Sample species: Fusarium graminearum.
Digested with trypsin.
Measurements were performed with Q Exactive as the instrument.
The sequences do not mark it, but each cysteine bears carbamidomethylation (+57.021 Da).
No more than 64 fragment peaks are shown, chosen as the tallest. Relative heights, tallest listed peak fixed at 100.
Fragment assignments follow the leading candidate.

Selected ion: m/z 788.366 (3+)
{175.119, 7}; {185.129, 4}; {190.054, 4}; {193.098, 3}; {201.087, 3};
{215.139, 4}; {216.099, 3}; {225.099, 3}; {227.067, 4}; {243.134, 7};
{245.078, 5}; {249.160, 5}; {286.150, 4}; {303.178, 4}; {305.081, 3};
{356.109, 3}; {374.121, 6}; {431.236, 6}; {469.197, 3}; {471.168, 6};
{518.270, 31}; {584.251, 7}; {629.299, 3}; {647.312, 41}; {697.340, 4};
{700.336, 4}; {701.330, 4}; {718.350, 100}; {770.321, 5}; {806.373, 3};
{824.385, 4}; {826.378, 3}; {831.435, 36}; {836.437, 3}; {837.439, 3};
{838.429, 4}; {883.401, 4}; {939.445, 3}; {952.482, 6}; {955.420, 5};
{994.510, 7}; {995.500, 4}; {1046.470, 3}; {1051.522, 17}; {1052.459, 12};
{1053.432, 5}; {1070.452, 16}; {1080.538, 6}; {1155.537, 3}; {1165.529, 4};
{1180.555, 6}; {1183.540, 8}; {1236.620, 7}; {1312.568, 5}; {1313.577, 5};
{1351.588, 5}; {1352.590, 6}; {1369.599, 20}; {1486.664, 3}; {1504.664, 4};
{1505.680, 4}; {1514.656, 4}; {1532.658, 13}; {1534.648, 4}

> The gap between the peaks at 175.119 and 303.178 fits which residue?
Observed difference: 128.059. Matching residue: glutamine (Q). Residue mass: 128.059.

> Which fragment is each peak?
175.119 y1, 303.178 y2, 431.236 y3, 518.270 y4, 647.312 y5, 718.350 y6, 831.435 y7, 994.510 y8, 1051.522 y9, 1180.555 y10, 995.500 y17^2, 245.078 b2, 374.121 b3, 824.385 b7, 955.420 b8, 1070.452 b9, 1183.540 b10, 1312.568 b11, 1369.599 b12, 1532.658 b13, 286.150 y2-NH3, 629.299 y5-H2O, 700.336 y6-H2O, 701.330 y6-NH3, 227.067 b2-H2O, 356.109 b3-H2O, 469.197 b4-H2O, 806.373 b7-H2O, 1165.529 b10-H2O, 1351.588 b12-H2O, 1514.656 b13-H2O, 1155.537 a10, 1504.664 a13, 185.129 IA internal, 201.087 AE internal, 215.139 EI-CO internal, 216.099 SQ internal, 225.099 SH internal, 243.134 EI internal, 471.168 SHMD internal, 1313.577 b11 isotope, 1352.590 b12-H2O isotope, 1505.680 a13 isotope

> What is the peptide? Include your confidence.
EDEIISHMDIEGYIAESQQR, firm

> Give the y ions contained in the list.
y1, y2, y3, y4, y5, y6, y7, y8, y9, y10 and y17.

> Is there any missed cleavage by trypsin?
Missed sites: 0.

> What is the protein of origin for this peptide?
Uncharacterized protein (MDCFG202_LOCUS449482, A0A8H3Q1S5, Gibberella zeae), residues 227 to 246 (not unique: other genes encoding it, 1).

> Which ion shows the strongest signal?
Ion y6 is the peak at m/z 718.350: the last 6 residues (AESQQR), charge 1+.